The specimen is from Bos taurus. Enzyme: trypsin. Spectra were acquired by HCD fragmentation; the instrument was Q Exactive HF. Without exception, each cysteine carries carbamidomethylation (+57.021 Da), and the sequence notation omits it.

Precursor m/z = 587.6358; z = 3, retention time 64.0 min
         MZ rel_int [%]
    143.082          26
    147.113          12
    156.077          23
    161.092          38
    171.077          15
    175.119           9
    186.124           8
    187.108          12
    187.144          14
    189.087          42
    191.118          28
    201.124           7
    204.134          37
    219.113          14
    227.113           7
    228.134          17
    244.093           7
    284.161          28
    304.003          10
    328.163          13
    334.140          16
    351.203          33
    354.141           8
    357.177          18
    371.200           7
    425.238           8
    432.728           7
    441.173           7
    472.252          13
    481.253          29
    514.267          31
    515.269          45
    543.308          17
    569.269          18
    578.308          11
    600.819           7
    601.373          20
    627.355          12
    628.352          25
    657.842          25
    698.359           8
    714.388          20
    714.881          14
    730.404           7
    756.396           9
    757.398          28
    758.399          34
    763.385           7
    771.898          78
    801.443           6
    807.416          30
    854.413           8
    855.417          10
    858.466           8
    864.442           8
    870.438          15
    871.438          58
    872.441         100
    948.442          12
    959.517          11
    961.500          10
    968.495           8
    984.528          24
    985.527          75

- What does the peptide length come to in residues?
  It has 16 residues.

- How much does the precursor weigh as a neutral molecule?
  Neutral mass: 1759.886 Da; formula: (m/z − 1.00728) × 3.

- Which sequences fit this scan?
  FADLNDAAARN[Deamidated]AELLR (highly likely)

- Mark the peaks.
  175.119  y1
191.118  a2
219.113  b2
334.140  b3
543.308  y10(2+)
600.819  y11(2+)
601.373  y5
657.842  y12(2+)
714.388  y13(2+)
763.385  y14-17(2+)
771.898  y14(2+)
807.416  y15(2+)

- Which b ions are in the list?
  b2 and b3.

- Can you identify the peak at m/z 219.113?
  Assignment for m/z 219.113: b2, i.e. the first 2 residues (FA), charge 1+.